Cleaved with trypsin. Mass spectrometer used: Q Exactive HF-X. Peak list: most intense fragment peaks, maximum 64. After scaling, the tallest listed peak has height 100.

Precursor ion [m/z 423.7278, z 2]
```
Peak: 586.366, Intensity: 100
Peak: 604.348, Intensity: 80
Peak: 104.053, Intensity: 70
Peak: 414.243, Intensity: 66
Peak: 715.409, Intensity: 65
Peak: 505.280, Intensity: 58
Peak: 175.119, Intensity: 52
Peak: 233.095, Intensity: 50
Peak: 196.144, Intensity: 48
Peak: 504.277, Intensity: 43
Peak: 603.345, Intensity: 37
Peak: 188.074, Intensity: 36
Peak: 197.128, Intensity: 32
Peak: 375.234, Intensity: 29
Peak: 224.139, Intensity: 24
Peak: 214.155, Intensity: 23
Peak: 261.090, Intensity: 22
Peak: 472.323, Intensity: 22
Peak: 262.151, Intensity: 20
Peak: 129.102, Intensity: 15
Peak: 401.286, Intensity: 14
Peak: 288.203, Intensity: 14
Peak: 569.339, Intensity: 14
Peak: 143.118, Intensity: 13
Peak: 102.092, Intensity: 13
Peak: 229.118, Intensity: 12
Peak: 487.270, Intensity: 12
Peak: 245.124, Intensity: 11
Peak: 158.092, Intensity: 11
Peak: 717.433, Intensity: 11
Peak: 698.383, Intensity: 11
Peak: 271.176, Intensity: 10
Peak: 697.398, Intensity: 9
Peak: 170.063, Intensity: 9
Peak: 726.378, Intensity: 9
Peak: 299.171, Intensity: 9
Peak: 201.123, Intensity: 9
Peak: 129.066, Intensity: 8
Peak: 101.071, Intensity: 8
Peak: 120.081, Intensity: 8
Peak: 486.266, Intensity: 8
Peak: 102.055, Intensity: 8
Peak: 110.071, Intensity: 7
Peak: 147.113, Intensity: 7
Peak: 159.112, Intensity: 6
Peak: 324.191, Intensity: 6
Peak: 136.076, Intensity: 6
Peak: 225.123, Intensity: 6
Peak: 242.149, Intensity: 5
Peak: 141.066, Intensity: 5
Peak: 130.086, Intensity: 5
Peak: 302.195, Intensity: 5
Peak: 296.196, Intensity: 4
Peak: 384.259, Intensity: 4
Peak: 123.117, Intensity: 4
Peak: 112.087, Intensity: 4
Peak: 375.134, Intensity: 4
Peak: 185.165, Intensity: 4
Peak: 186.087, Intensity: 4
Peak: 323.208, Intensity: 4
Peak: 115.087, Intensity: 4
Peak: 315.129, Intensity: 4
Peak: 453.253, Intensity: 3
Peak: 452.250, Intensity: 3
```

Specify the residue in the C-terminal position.
Arginine (R).

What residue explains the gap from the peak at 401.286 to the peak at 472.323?
The interval measures 71.037 and matches alanine (A), residue mass 71.037.

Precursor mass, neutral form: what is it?
845.441 Da, which is the difference m/z − 1.00728 multiplied by 2.

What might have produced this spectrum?
MENALIR [99%]

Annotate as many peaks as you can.
y1 at 175.119; y2 at 288.203; y3 at 401.286; y4 at 472.323; y5 at 586.366; y6 at 715.409; b2 at 261.090; b3 at 375.134; y1-NH3 at 158.092; y2-NH3 at 271.176; y3-NH3 at 384.259; y5-NH3 at 569.339; y6-H2O at 697.398; y6-NH3 at 698.383; a2 at 233.095; internal NAL at 299.171; internal ENA at 315.129; immonium E at 102.055; immonium M at 104.053; immonium R-NH3 at 112.087

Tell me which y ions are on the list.
y1, y2, y3, y4, y5 and y6.

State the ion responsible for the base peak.
The ion at m/z 586.366 is y5, corresponding to the last 5 residues (NALIR), charge 1+.

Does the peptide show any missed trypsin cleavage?
No missed cleavages.

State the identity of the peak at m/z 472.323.
At m/z 472.323 the ion is y4, which denotes the last 4 residues (ALIR), charge 1+.